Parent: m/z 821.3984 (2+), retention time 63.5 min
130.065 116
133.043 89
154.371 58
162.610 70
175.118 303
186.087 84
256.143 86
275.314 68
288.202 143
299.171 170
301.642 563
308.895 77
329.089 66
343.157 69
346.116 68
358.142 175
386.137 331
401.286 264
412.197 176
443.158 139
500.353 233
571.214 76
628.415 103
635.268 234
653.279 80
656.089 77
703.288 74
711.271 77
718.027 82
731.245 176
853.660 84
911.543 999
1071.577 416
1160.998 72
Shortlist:
  C(+39.99)ELGQC(+57.02)PWQVLIR	0.70
Peak labels: y1 +R 175.118 | y2 +I 288.202 | y3 +L 401.286 | y4 +V 500.353 | y5 +Q 628.415 | y7 +PW 911.543 | y8 +C(+57.02) 1071.577 | b3 +C(+39.99)EL 386.137 | b4 +G 443.158 | b5 +Q 571.214 | b6 +C(+57.02) 731.245 | a3 358.142 | internal-GQ 186.087 | internal-LGQ 299.171 | internal-GQC(+57.02) 346.116 | internal-PWQ 412.197 | imm. C(cam) 133.043

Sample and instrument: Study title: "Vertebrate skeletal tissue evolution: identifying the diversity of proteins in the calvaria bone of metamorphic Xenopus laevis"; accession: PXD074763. Biological source: Xenopus laevis. Sample conditions: material: calvaria bone (frontoparietal); time: stage NF60 (metamorphic tadpole). Proteins were digested with trypsin. The measurements used Q Exactive HF-X as the mass spectrometer and HCD for fragmentation.